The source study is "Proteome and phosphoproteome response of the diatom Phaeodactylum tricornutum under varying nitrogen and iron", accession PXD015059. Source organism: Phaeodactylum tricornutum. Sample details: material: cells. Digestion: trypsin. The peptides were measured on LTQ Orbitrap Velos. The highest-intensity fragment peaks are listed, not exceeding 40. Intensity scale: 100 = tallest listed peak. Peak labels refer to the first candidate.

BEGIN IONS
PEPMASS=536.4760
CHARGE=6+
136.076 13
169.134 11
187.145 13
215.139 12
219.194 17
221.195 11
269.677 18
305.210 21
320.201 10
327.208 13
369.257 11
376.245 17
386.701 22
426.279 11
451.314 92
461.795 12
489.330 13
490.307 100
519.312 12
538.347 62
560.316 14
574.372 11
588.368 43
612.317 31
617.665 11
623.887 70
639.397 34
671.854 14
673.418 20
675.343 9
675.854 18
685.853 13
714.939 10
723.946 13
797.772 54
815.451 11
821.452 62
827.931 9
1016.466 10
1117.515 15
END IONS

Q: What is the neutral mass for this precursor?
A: It is 3212.812 Da, since (m/z − 1.00728) × 6 gives that value.

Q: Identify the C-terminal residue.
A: Lysine [K].

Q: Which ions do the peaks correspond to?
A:
mz,ion
451.314,y1
538.347,y2
269.677,y2++
639.397,y3
320.201,y3++
827.931,y13++
369.257,b1++
426.279,b2++
461.795,b3++
490.307,b4++
588.368,b6++
623.887,b7++
673.418,b8++
723.946,b9++
797.772,b18+++
821.452,b19+++
714.939,b9-H2O++
187.145,TI-CO internal
215.139,TI internal
305.210,cleaved tag

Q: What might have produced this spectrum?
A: (itraq8)-K(itraq8)NAGPVAVTIETTRGDDGALTSK(itraq8)
Conf.: almost certain, 99%